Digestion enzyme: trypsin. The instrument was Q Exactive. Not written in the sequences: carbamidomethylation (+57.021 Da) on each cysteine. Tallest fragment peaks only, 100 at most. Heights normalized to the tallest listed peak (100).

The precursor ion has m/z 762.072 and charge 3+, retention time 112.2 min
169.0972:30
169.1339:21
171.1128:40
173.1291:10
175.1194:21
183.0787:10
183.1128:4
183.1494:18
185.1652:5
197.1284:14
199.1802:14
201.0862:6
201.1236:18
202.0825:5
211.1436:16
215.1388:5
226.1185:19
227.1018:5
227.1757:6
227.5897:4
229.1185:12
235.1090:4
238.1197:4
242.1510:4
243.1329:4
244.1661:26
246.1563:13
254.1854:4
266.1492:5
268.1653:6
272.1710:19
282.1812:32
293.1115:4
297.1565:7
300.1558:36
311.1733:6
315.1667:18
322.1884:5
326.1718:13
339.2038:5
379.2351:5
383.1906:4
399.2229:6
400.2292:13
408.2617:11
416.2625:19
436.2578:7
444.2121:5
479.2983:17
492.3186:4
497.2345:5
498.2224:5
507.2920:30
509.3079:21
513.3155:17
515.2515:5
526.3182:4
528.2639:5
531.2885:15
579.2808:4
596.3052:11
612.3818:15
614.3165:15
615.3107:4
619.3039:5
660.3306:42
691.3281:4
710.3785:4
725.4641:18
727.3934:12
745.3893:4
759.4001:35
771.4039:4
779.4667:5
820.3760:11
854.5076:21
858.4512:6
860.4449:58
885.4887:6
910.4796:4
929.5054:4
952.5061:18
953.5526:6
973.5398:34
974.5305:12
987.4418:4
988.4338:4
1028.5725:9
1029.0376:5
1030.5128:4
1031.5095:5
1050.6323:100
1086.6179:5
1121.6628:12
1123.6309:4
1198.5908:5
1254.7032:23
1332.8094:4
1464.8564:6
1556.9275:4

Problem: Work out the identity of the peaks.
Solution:
y(1) +R	175.1194
y(2) +A	246.1563
y(4) +AV	416.2625
y(5) +D	531.2885
y(5)(2+)	266.1492
y(6) +E	660.3306
y(7) +V	759.4001
y(8) +T	860.4449
y(9) +L	973.5398
y(10) +I	1086.6179
y(12) +PA	1254.7032
y(14) +PL	1464.8564
b(2) +AV	171.1128
b(3) +E	300.1558
b(4) +V	399.2229
b(5) +E	528.2639
b(6) +Y	691.3281
b(7) +E	820.3760
b(9) +PL	1030.5128
b(11) +PA	1198.5908
internal AVA	242.1510
internal LPA	282.1812
internal PLPA	379.2351
internal PLPAI	492.3186
b(9) 13C	1031.5095

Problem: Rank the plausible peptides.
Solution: AVEVEYEPLPAILTVEDAVAR
Reliability: 99%
Probably mixed in: NSIEAVIPAGPLAPVEIVIQPR, 3+, precursor 761.77. Ions: b(2) 202.0825, y(2) 272.1710, b(3) 315.1667, y(3) 400.2292, b(4) 444.2121, y(4) 513.3155, y(5) 612.3818, b(6) 614.3165, y(6) 725.4641, y(7) 854.5076, b(10) 952.5061, y(9) 1050.6323, y(10) 1121.6628, y(15) 1556.9275